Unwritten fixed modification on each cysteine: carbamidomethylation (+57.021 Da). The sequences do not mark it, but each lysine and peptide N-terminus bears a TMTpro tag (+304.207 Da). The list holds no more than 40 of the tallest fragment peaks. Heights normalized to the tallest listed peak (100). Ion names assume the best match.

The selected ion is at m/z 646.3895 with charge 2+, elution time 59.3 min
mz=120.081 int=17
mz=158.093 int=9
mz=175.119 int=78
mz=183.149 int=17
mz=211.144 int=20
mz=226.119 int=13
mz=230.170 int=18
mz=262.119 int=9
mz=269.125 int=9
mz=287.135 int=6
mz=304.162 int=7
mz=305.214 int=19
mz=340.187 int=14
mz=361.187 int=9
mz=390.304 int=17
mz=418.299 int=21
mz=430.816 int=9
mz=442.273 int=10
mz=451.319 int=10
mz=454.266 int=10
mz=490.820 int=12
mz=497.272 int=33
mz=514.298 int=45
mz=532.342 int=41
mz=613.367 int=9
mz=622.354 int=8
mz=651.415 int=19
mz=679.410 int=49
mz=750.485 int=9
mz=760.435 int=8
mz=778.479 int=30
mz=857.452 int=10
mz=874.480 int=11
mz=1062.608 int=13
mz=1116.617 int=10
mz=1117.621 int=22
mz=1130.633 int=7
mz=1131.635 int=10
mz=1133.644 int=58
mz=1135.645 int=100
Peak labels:
y1: 175.12
y2: 304.16
y4: 514.30
y5: 613.37
y6: 760.44
y7: 874.48
b1: 418.30
b2: 532.34
b3: 679.41
b4: 778.48
y1-NH3: 158.09
y2-NH3: 287.14
y4-NH3: 497.27
y7-NH3: 857.45
a1: 390.30
a3: 651.42
a4: 750.49
internal PL-CO: 183.15
internal PL: 211.14
internal NF: 262.12
internal PLE: 340.19
internal NFV: 361.19
imm. F: 120.08
cleaved tag: 305.21
Candidate peptides:
1) LNFVPLER 0.99
Modified residues: only the fixed ones
Elemental formula: C54[13C]7H99N13[15N]2O15
Intensity explained: 61%
Bond coverage: 6 of 7
Precursor neutral mass: 1290.764 Da

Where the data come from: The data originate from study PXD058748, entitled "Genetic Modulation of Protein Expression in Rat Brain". The sample comes from Rattus norvegicus. Conditions of this sample: material: whole brain. Protease for the digest: trypsin. Fragmentation: HCD; instrument: Orbitrap Fusion.